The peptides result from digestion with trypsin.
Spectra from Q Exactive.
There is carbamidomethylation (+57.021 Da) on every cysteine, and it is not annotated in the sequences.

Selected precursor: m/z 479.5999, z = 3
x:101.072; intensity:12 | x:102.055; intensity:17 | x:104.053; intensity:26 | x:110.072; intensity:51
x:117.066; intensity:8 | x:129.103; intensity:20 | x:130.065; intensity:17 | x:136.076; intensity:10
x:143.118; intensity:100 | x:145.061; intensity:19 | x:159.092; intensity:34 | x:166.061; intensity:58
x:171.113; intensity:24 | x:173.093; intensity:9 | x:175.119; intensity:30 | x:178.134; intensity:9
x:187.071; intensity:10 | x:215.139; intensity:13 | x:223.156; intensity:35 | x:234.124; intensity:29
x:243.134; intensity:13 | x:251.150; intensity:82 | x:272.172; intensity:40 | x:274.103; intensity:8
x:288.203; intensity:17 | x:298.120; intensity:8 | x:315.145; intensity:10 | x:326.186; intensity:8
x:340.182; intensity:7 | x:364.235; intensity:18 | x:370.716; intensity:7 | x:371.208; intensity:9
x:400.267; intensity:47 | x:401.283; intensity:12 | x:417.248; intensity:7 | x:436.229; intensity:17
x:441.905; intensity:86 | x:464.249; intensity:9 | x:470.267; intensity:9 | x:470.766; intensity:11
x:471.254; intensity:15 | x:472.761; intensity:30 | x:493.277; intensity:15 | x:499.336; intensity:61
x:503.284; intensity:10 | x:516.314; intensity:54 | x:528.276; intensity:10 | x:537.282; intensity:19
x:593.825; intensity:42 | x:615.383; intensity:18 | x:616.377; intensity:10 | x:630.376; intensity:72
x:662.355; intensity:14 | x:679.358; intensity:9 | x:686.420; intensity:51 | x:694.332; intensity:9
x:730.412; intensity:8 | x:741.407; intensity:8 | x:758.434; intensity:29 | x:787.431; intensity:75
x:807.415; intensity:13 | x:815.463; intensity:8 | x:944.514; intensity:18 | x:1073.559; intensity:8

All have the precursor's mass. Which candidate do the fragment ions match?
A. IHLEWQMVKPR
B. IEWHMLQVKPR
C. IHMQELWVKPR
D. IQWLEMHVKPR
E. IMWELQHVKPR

IHLEWQMVKPR, candidate A.

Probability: 0.99
Peak identities: immonium Q 101.072; immonium E 102.055; immonium M 104.053; immonium H 110.072; immonium W 159.092; y1 175.119; internal LE-CO 215.139; a2 223.156; internal LE 243.134; b2 251.150; y2 272.172; internal WQ 315.145; b5²⁺ 340.182; b3 364.235; y6-NH3²⁺ 371.208; y3 400.267; y10³⁺ 441.905; y7-NH3²⁺ 464.249; y7²⁺ 472.761; b4 493.277; y4 499.336; y8-H2O²⁺ 528.276; y8²⁺ 537.282; y9²⁺ 593.825; y5 630.376; y10²⁺ 662.355; b5 679.358; y6-NH3 741.407; y6 758.434; b6 807.415; y7 944.514; y8 1073.559